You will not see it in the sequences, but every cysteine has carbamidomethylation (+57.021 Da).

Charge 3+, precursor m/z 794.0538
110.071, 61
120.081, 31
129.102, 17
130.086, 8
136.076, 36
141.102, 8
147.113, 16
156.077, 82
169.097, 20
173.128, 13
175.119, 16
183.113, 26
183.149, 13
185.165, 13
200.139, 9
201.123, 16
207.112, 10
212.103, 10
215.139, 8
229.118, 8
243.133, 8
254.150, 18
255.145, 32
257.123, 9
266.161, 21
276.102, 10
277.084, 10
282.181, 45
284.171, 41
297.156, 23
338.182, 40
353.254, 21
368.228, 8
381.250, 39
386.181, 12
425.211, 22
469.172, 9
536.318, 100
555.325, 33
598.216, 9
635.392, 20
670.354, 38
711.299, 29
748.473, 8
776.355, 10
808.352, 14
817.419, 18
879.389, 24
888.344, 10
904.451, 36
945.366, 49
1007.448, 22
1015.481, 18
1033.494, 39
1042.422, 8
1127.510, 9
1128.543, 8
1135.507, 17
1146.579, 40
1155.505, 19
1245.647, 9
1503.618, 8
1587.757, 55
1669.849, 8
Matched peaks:
mz,ion
110.071,immonium H
284.171,y(2)
1146.579,y(10)
1033.494,y(9)
670.354,y(6)
136.076,immonium Y
904.451,y(8)
555.325,y(5)
120.081,immonium F
711.299,b(6)
183.113,b(2)-H2O
879.389,b(8)
297.156,int(PAQ)
425.211,int(PAQQ)
1007.448,b(9)
266.161,y(2)-H2O
169.097,int(PA)
817.419,y(7)
254.150,b(3)-H2O
1015.481,y(9)-H2O
1135.507,b(10)
129.102,y(1)-H2O
147.113,y(1)
201.123,b(2)
808.352,b(7)
173.128,a(2)
277.084,int(M(+15.99)E)
1245.647,y(11)
257.123,int(QQ)
469.172,int(SAYM(+15.99))
243.133,int(IE)
1669.849,y(15)
215.139,int(TI)
130.086,y(1)-NH3
141.102,int(PA-CO)
ID: ISAYM(+15.99)EPAQQVIESFN(+0.98)GTIHK - very high
Modifications: oxidation on M5 and deamidation on N16
Precursor error: -0.9 ppm
Explained intensity: 53%
Cleavages seen: 14 of 20
Taxon: Spodoptera frugiperda
Observed mass: 2379.140 Da
Residues whose order the peaks leave open: I1-S2, A3-E6, G17-I19

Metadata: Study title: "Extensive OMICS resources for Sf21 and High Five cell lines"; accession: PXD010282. The study's record names Spodoptera frugiperda and Trichoplusia ni. Conditions of this sample: strain: Sf21; material: cells; extract: tryptic peptides, high pH reversed-phase prefractionated; method: MaxQuant Andromeda peak list, HCD FTMS. For digestion, trypsin was used. Where isotope peaks gave a fragment's charge, it was converted to its singly charged m/z.